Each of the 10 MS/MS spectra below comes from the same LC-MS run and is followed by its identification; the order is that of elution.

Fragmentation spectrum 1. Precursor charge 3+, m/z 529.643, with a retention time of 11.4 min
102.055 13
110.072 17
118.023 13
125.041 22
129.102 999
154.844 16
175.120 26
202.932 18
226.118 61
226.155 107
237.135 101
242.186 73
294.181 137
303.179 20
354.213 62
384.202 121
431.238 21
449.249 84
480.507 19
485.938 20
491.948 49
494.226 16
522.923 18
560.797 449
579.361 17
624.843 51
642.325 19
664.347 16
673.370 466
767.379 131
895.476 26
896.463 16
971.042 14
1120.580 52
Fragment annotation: 175.12 -> y1 +R; 303.18 -> y2 +Q; 767.38 -> y6; 895.48 -> y7 +K; 1120.58 -> y9 +PQ; 560.80 -> y9++; 624.84 -> y10++ +K; 673.37 -> y11++ +P; 449.25 -> y11+++; 491.95 -> y12+++ +K; 242.19 -> b2 +IK; 354.21 -> internal-KPQ; 579.36 -> internal-PKPQK; 102.06 -> imm E; 110.07 -> imm H
Sequence: IKPKPQKPTHEQR
Confidence: 99%
Monoisotopic mass: 1585.9053 Da
Share of listed intensity explained: 47%

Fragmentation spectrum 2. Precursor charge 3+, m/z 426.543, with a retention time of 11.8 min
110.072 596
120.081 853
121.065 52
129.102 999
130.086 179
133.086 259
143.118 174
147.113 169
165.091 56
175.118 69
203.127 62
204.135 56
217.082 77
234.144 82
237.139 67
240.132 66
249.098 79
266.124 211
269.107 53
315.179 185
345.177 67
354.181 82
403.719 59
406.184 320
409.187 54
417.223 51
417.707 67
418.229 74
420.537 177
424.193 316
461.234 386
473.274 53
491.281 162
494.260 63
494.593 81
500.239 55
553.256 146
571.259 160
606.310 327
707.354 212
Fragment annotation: 147.11 -> y1 +K; 234.14 -> y2 +S; 491.28 -> y4 +EK; 606.31 -> y5 +D; 707.35 -> y6 +T; 354.18 -> y6++; 266.12 -> b2 +HQ; 424.19 -> b4 +GT; 571.26 -> b5 +F; 129.10 -> y1-H2O; 130.09 -> y1-NH3; 473.27 -> y4-H2O; 237.14 -> y4-H2O++; 345.18 -> y6-H2O++; 249.10 -> b2-NH3; 406.18 -> b4-H2O; 553.26 -> b5-H2O; 420.54 -> prec-H2O+++; 217.08 -> internal-TD; 110.07 -> imm H; 120.08 -> imm F
Sequence: HQGTFTDEKSK
Confidence: 99%
Monoisotopic mass: 1276.6048 Da
Share of listed intensity explained: 73%

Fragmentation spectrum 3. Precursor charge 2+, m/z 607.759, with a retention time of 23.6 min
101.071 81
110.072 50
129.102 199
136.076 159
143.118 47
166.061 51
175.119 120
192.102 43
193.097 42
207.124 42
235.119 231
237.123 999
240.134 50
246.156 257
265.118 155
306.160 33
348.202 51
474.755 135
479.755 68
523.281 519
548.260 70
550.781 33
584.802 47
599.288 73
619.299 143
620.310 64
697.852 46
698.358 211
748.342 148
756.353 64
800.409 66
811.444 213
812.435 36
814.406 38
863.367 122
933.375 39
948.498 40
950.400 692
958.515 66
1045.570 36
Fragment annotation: 175.12 -> y1 +R; 306.16 -> y2 +M; 548.26 -> y4 +NQ; 619.30 -> y5 +A; 748.34 -> y6 +E; 863.37 -> y7 +D; 950.40 -> y8 +S; 265.12 -> b2 +TY; 933.38 -> y8-NH3; 237.12 -> a2; 101.07 -> imm Q; 136.08 -> imm Y
Sequence: TYSDEANQMR
Confidence: 99%
Monoisotopic mass: 1213.5034 Da
Share of listed intensity explained: 50%

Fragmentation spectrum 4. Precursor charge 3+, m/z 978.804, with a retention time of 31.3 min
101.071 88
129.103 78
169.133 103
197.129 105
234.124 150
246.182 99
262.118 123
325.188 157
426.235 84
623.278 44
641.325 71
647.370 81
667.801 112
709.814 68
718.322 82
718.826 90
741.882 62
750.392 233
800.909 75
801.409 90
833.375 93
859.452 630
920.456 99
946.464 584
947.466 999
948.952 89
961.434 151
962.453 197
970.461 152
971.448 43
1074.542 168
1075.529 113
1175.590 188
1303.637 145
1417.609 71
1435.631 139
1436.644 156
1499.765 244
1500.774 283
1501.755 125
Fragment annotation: 246.18 -> y2 +VK; 647.37 -> y6; 859.45 -> y8 +PD; 1074.54 -> y10 +SQ; 1175.59 -> y11 +T; 1303.64 -> y12 +Q; 1499.77 -> y14 +PV; 750.39 -> y14++; 800.91 -> y15++ +T; 262.12 -> b2 +NF; 833.38 -> b7; 961.43 -> b8 +Q; 667.80 -> b12++; 1435.63 -> b13 +T; 718.32 -> b13++; 129.10 -> y1-H2O; 741.88 -> y14-NH3++; 623.28 -> b11-H2O++; 709.81 -> b13-NH3++; 234.12 -> a2; 169.13 -> internal-PV-CO; 197.13 -> internal-PV; 325.19 -> internal-PVQ; 426.24 -> internal-TPVQ; 641.33 -> internal-PVQTSQ; 101.07 -> imm Q; 718.83 -> b13++ 13C; 801.41 -> y15++ 13C; 1436.64 -> b13 13C; 1500.77 -> y14 13C
Sequence: NFENKEAQSSQATPVQTSQPDSSNIVK
Confidence: 90%
Monoisotopic mass: 2933.4003 Da
Share of listed intensity explained: 63%

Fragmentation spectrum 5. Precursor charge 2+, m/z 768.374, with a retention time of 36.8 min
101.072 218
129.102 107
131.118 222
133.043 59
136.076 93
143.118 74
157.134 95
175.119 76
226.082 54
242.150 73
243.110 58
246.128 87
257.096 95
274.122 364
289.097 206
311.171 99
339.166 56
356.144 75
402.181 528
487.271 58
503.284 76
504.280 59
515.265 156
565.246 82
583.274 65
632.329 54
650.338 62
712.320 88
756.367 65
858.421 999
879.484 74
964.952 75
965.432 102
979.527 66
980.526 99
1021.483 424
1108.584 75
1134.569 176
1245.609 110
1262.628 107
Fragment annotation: 503.28 -> y4; 632.33 -> y5 +E; 858.42 -> y7 +PE; 1021.48 -> y8 +Y; 1134.57 -> y9 +L; 1262.63 -> y10 +Q; 274.12 -> b2 +LC[Carbamidomethyl]; 402.18 -> b3 +Q; 515.27 -> b4 +L; 129.10 -> y1-H2O; 1245.61 -> y10-NH3; 246.13 -> a2; 487.27 -> a4; 242.15 -> internal-QL; 289.10 -> internal-C[Carbamidomethyl]Q; 356.14 -> internal-PEE; 565.25 -> internal-C[Carbamidomethyl]QLY; 583.27 -> internal-PEENL; 712.32 -> internal-PEENLE; 101.07 -> imm Q; 133.04 -> imm C(cam); 136.08 -> imm Y
Sequence: LC[Carbamidomethyl]QLYPEENLEK
Confidence: 99%
Monoisotopic mass: 1534.7337 Da
Share of listed intensity explained: 74%

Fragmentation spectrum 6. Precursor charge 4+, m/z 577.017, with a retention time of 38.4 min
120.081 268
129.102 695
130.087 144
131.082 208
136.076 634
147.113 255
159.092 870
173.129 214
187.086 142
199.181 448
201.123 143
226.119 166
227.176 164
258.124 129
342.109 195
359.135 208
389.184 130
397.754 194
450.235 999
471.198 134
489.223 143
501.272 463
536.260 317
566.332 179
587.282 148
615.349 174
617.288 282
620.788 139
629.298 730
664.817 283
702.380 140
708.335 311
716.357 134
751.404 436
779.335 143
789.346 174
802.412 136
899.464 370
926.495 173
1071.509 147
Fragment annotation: 147.11 -> y1 +K; 587.28 -> y4 +YNY; 802.41 -> y6 +SK; 899.46 -> y7 +P; 450.24 -> y7++; 1071.51 -> y9 +GD; 536.26 -> y9++; 629.30 -> y10++ +W; 664.82 -> y11++ +A; 708.34 -> y12++ +S; 389.18 -> b3 +KME; 789.35 -> b7; 489.22 -> b9++ +TS; 129.10 -> y1-H2O; 130.09 -> y1-NH3; 620.79 -> y10-NH3++; 258.12 -> internal-AW; 359.14 -> internal-WGD; 136.08 -> imm Y; 159.09 -> imm W
Sequence: KMEIDDGTSAWGDPSKYNYK
Confidence: 99%
Monoisotopic mass: 2304.0369 Da
Share of listed intensity explained: 61%

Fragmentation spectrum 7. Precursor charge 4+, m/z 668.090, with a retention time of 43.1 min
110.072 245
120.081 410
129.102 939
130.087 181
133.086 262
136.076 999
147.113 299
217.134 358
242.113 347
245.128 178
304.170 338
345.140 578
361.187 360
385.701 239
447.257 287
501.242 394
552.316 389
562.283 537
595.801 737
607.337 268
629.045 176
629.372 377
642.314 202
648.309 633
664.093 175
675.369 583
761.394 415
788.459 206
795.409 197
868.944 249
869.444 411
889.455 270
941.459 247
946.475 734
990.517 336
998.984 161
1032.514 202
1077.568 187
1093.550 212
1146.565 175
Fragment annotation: 147.11 -> y1 +K; 447.26 -> y4 +ATQ; 562.28 -> y5 +D; 675.37 -> y6 +I; 788.46 -> y7 +I; 1032.51 -> y9 +DE; 1146.57 -> y10 +N; 795.41 -> y14++; 868.94 -> y15++ +F; 607.34 -> b5; 304.17 -> b5++; 385.70 -> b6++ +Y; 941.46 -> b15++; 129.10 -> y1-H2O; 130.09 -> y1-NH3; 110.07 -> imm H; 120.08 -> imm F; 136.08 -> imm Y; 869.44 -> y15++ 13C
Sequence: NKNIHYYFMALKNDEIIDATQK
Confidence: 99%
Monoisotopic mass: 2668.3319 Da
Share of listed intensity explained: 48%

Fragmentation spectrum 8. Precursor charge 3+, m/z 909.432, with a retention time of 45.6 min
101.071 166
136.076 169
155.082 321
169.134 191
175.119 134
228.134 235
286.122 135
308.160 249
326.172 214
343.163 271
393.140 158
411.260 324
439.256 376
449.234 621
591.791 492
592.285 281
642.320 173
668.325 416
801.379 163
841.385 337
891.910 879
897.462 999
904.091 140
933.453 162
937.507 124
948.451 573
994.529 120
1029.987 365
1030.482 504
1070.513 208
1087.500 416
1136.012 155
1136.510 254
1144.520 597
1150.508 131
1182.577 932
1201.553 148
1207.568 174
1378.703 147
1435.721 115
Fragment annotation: 175.12 -> y1 +R; 933.45 -> y9; 1070.51 -> y10 +H; 1207.57 -> y11 +H; 841.39 -> y15++; 891.91 -> y16++ +T; 948.45 -> y17++ +I; 1029.99 -> y18++ +Y; 1087.50 -> y19++ +D; 1144.52 -> y20++ +N; 326.17 -> b3 +[Gln->pyro-Glu]-QTI; 439.26 -> b4 +I; 668.33 -> b6 +ND; 1136.01 -> y20-NH3++; 308.16 -> b3-H2O; 411.26 -> a4; 228.13 -> internal-IN; 343.16 -> internal-IND; 393.14 -> internal-NDY; 101.07 -> imm Q; 136.08 -> imm Y; 1030.48 -> y18++ 13C; 1136.51 -> y20-NH3++ 13C
Sequence: [Gln->pyro-Glu]-QTIINDYITSQQMHHNAATAMAQR
Confidence: 90%
Monoisotopic mass: 2725.2701 Da
Share of listed intensity explained: 58%

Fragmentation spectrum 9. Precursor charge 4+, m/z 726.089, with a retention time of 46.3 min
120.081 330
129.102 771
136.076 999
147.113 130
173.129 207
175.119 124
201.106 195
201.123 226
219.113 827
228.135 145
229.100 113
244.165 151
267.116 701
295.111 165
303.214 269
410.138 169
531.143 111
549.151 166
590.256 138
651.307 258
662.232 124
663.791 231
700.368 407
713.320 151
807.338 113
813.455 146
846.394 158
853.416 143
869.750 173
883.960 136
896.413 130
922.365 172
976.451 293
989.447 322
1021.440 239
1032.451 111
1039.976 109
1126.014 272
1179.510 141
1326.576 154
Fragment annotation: 175.12 -> y1 +R; 303.21 -> y2 +K; 807.34 -> y6; 922.37 -> y7 +D; 1021.44 -> y8 +V; 1179.51 -> y10 +SA; 590.26 -> y10++; 1326.58 -> y11 +F; 663.79 -> y11++; 713.32 -> y12++ +V; 1126.01 -> y21++; 869.75 -> y24+++ +DLK; 295.11 -> b2 +YM; 410.14 -> b3 +D; 846.39 -> y15-H2O++; 853.42 -> b16-NH3++; 267.12 -> a2; 120.08 -> imm F; 136.08 -> imm Y
Sequence: YMDLKPLGC[Carbamidomethyl]GGNGLVFSAVDNDC[Carbamidomethyl]DKR
Confidence: 90%
Monoisotopic mass: 2900.3255 Da
Share of listed intensity explained: 49%

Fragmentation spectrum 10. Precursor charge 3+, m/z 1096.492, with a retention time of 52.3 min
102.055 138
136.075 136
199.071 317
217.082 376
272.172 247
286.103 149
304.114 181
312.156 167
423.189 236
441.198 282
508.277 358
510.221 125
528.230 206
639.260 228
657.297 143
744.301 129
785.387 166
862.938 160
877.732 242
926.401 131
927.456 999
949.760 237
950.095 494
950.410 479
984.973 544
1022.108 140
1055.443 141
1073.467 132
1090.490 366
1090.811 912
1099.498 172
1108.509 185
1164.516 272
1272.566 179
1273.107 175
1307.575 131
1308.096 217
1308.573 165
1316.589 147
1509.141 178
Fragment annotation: 272.17 -> y2 +PR; 508.28 -> y9++; 862.94 -> y14++; 927.46 -> y15++ +E; 984.97 -> y16++ +D; 312.16 -> b3 +[Gln->pyro-Glu]-QLS; 441.20 -> b4 +E; 528.23 -> b5 +S; 744.30 -> b7 +ES; 1073.47 -> b10 +SLE; 1099.50 -> y18-NH3++; 1307.58 -> y22-NH3++; 423.19 -> b4-H2O; 510.22 -> b5-H2O; 639.26 -> b6-H2O; 926.40 -> b9-H2O; 1055.44 -> b10-H2O; 1090.49 -> prec-H2O+++; 1090.81 -> prec-NH3+++; 199.07 -> internal-SE-H2O; 217.08 -> internal-SE; 286.10 -> internal-SES-H2O; 304.11 -> internal-SES; 102.06 -> imm E; 136.08 -> imm Y
Sequence: [Gln->pyro-Glu]-QLSESESSLEMDDERYFNEMSAQGLRPR
Confidence: 90%
Monoisotopic mass: 3286.4507 Da
Share of listed intensity explained: 67%

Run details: Organism: Homo sapiens. Conditions of this sample: strain: HEK293T; medium: DMEM with 10% fetal calf serum and 2 mM glutamine; method: Q Exactive, HCD, label-free. The proteins underwent trypsin digestion. The peptide ions were fragmented by HCD.